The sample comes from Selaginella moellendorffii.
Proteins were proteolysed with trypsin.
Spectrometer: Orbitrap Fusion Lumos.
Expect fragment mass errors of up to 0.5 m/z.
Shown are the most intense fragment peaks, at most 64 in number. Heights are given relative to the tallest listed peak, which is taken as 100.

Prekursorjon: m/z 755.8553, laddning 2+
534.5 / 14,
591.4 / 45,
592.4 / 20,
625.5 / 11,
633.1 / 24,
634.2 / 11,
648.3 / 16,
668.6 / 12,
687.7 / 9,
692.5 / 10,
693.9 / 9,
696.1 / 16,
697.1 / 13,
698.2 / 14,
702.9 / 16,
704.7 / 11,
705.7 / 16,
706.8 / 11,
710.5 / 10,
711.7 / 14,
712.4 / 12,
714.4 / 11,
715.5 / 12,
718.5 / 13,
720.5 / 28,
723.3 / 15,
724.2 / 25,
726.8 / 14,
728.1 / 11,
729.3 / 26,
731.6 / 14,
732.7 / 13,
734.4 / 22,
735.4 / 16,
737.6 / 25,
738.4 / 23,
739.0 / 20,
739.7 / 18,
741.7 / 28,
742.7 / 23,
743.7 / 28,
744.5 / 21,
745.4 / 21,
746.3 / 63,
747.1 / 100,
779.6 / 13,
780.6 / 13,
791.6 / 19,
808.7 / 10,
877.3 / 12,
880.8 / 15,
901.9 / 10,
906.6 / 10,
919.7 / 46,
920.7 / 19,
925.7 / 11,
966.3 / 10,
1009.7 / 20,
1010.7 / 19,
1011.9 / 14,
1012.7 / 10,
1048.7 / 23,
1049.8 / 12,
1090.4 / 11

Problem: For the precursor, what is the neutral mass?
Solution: The neutral mass is 1509.696 Da, from (m/z − 1.00728) × 2.

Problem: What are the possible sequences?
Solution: YADLEQSLGETER
Est. probability: 99%
Could also be: none in contention

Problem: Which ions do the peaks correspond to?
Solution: 534.5 is y4, 591.4 is y5, 704.7 is y6, 791.6 is y7, 919.7 is y8, 1048.7 is y9, 720.5 is b6, 747.1 is p-H2O 2+, 1049.8 is y9 isotope

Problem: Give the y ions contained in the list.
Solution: y4, y5, y6, y7, y8 and y9.